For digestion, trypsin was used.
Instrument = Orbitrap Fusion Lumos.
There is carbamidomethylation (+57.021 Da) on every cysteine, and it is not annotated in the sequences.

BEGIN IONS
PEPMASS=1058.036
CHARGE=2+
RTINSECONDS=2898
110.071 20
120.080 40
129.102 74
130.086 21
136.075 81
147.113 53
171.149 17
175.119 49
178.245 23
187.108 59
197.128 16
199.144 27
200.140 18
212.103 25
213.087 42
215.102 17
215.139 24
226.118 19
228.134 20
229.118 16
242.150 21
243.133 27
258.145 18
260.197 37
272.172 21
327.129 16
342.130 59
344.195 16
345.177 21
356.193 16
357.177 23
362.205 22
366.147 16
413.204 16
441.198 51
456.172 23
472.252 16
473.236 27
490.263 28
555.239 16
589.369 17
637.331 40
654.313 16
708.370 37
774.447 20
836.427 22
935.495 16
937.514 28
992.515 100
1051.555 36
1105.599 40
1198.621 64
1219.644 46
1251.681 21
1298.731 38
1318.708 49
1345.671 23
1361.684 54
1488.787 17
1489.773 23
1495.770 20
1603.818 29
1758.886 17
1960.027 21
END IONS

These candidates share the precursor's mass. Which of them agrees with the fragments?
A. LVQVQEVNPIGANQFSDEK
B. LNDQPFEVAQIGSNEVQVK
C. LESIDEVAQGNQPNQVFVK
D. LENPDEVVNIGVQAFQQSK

Which one? D, LENPDEVVNIGVQAFQQSK.

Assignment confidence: 99%
Assigned peaks:
| m/z | ion |
|---|---|
| 147.113 | y1 +K |
| 362.205 | y3 +QS |
| 490.263 | y4 +Q |
| 637.331 | y5 +F |
| 708.370 | y6 +A |
| 836.427 | y7 +Q |
| 935.495 | y8 +V |
| 992.515 | y9 +G |
| 1105.599 | y10 +I |
| 1219.644 | y11 +N |
| 1318.708 | y12 +V |
| 1758.886 | y16 |
| 243.133 | b2 +LE |
| 357.177 | b3 +N |
| 129.102 | y1-H2O |
| 130.086 | y1-NH3 |
| 344.195 | y3-H2O |
| 345.177 | y3-NH3 |
| 472.252 | y4-H2O |
| 473.236 | y4-NH3 |
| 215.139 | a2 |
| 327.129 | internal NPD |
| 342.130 | internal PDE |
| 356.193 | internal GVQA |
| 441.198 | internal PDEV |
| 456.172 | internal ENPD |
| 654.313 | internal PDEVVN |
| 120.080 | imm(F) |